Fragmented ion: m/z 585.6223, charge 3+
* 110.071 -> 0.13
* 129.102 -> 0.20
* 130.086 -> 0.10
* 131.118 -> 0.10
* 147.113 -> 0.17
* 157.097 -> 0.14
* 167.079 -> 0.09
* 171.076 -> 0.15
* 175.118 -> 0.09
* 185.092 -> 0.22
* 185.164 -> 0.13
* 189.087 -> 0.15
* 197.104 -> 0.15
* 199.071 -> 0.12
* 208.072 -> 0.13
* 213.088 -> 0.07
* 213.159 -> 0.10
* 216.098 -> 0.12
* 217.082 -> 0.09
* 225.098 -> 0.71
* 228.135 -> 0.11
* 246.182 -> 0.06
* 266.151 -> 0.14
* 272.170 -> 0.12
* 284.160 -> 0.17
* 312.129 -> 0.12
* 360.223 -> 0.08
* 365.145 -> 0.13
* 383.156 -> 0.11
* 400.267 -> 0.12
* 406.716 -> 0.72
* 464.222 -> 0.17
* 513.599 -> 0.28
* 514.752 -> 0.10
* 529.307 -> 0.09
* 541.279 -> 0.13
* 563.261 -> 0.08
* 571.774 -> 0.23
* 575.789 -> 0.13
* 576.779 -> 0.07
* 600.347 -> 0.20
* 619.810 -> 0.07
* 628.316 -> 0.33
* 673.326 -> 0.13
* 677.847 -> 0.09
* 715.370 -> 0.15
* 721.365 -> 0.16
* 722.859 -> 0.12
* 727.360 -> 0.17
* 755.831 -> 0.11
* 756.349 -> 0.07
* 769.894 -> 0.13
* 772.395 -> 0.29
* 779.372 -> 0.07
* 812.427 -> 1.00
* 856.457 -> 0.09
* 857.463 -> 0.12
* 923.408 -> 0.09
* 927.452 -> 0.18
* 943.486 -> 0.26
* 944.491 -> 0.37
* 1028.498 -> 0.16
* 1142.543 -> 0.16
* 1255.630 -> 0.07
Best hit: ESPSVLNTDPDAEKPR
Confidence: 0.99
Other candidates: none in contention
Formula: C73H119N21O29 | Monoisotopic mass: 1753.8483 Da | Matched intensity: 60% | Cleavages seen: 14 of 15 | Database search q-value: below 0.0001 | Species: Mus musculus
Peaks accounted for: 175.118 = y1; 272.170 = y2; 400.267 = y3; 529.307 = y4; 600.347 = y5; 715.370 = y6; 812.427 = y7; 406.716 = y7^2; 927.452 = y8; 464.222 = y8^2; 1028.498 = y9; 514.752 = y9^2; 1142.543 = y10; 571.774 = y10^2; 1255.630 = y11; 628.316 = y11^2; 677.847 = y12^2; 721.365 = y13^2; 769.894 = y14^2; 513.599 = y14^3; 217.082 = b2; 727.360 = b7; 563.261 = y10-17^2; 619.810 = y11-17^2; 199.071 = b2-18; 383.156 = b4-18; 189.087 = a2; 157.097 = SP-28 internal; 185.092 = SP internal; 185.164 = VL-28 internal; 213.088 = DP internal; 213.159 = VL internal; 216.098 = NT internal; 228.135 = LN internal; 266.151 = PSV-18 internal; 284.160 = PSV internal

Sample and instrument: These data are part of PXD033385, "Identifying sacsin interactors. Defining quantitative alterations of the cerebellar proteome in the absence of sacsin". Species listed for the study: Homo sapiens and Mus musculus. The study asks what sacsin, the protein lost in the neurodegenerative ataxia ARSACS, does in neurons. Endogenous sacsin was immunoprecipitated from SH-SY5Y cells differentiated into neurons, with SACS knockout cells as the negative control, to find its interactors. Label-free proteomics compared cerebella of 5-month-old Sacs knockout and wild-type mice (3 each, each injected twice). Digestion: trypsin. Ion dissociation was performed by HCD.